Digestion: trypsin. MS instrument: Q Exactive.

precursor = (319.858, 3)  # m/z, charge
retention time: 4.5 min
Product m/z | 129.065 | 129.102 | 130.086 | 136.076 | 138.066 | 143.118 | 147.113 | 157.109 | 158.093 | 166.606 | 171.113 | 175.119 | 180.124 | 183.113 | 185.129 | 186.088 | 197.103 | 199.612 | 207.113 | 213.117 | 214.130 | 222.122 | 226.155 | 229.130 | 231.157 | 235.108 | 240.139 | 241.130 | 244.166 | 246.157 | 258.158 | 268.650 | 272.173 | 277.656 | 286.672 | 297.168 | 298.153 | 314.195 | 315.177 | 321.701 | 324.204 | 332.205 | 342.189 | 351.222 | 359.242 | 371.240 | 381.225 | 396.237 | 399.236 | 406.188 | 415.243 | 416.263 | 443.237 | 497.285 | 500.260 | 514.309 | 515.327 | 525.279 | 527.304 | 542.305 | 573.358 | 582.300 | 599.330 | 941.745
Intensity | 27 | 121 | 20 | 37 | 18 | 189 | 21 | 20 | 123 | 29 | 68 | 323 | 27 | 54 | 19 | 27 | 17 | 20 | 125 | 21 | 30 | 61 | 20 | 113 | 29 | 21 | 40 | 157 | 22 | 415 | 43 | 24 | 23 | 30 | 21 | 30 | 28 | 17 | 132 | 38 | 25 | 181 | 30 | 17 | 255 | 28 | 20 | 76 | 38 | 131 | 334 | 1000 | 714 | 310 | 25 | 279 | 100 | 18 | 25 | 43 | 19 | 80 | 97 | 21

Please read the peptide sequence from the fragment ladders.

Converting the precursor at m/z 319.858 (3+) to neutral mass gives 956.552 Da.

y series, read from the C-terminus, starting from water plus a proton (19.018):
y1 175.119: +156.101 = R
y2 246.157: +71.038 = A
y3 359.242: +113.085 = L/I
y4 416.263: +57.021 = G
y5 515.327: +99.064 = V
Step from the final y ion to the whole peptide (MH+): 442.23 = a stretch that the mass alone does not identify

b fragments, read from the N-terminus, starting with one proton (1.007):
b2 258.158: +257.151 = a gap that could be E + K, or R + T
b3 315.177: +57.019 = G
b4 443.237: +128.060 = Q
b5 542.305: +99.068 = V
b6 599.330: +57.025 = G
What is left from the last b ion to MH+ less water: 340.22 = a stretch that the mass alone does not identify

Result: <gap 257.151>GQVGLAR, incomplete where a mass is shown. I and L are not distinguished.

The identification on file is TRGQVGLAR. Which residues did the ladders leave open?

257.151 = TR (calculated 257.149)
Whole peptide: calculated 956.552 Da, measured 956.552.

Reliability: 0.99
Marked peaks: 143.118: int(GL-CO) | 157.109: y1-H2O | 158.093: b3 2+ | 171.113: int(GL) | 175.119: y1 | 180.124: y3 2+ | 185.129: int(LA) | 186.088: int(GQ) | 213.117: b4-H2O 2+ | 214.130: int(RG) | 222.122: b4 2+ | 229.130: y2-NH3 | 241.130: b2-NH3 | 246.157: y2 | 258.158: b2 | 297.168: b3-H2O | 298.153: b3-NH3 | 315.177: b3 | 342.189: int(RGQ) | 359.242: y3 | 399.236: y4-NH3 | 415.243: a4 | 416.263: y4 | 443.237: b4 | 514.309: a5 | 515.327: y5 | 525.279: b5-NH3 | 542.305: b5 | 582.300: b6-NH3 | 599.330: b6